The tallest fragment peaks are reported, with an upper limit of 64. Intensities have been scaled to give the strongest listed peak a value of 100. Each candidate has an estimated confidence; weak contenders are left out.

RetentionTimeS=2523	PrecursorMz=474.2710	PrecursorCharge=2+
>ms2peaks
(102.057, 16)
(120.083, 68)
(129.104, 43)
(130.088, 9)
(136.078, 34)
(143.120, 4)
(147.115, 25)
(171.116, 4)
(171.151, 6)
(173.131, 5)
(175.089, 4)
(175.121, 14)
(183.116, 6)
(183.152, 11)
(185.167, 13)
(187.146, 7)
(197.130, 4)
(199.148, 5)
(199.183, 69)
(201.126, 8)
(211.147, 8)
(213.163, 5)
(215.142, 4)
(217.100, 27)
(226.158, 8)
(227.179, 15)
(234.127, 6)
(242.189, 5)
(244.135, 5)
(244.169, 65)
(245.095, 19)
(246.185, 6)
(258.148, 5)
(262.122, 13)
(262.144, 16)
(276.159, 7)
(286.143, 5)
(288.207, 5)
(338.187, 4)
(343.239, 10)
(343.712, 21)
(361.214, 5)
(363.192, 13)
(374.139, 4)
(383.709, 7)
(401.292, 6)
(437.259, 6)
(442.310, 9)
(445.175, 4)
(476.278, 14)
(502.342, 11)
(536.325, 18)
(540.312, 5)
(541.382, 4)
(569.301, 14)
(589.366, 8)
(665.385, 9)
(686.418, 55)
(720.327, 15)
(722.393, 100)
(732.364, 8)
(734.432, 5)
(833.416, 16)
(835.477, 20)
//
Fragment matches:
147.115 → y1
276.159 → y2
363.192 → y3
476.278 → y4
589.366 → y5
686.418 → y6
343.712 → y6 2+
262.122 → b2
129.104 → y1-H2O
130.088 → y1-NH3
258.148 → y2-H2O
245.095 → b2-NH3
234.127 → a2
540.312 → int. PLLSE
102.057 → Imm-E
120.083 → Imm-F
What it could be:
- FNPLLSEK (prob. 99%)
Precursor mass error: +15.9 ppm
Intensity explained: 34%
Cleavages seen: 6 of 7
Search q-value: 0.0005
Source protein: Pyruvate:ferredoxin (Flavodoxin) oxidoreductase (nifJ, A0AAW8R9F2)
Species: Carnobacterium divergens
Probable second peptide in the scan: LLGEVVYR (2+), giving y1 175.121, b2 227.179, y2 338.187, y3 437.259, y4 536.325, y6 722.393, y7 835.477

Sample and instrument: Recorded for this sample: material: bacterial cells; medium: meat simulation medium; time: exponential growth phase. Digested with trypsin. MS/MS on Q Exactive HF-X, fragmentation by HCD.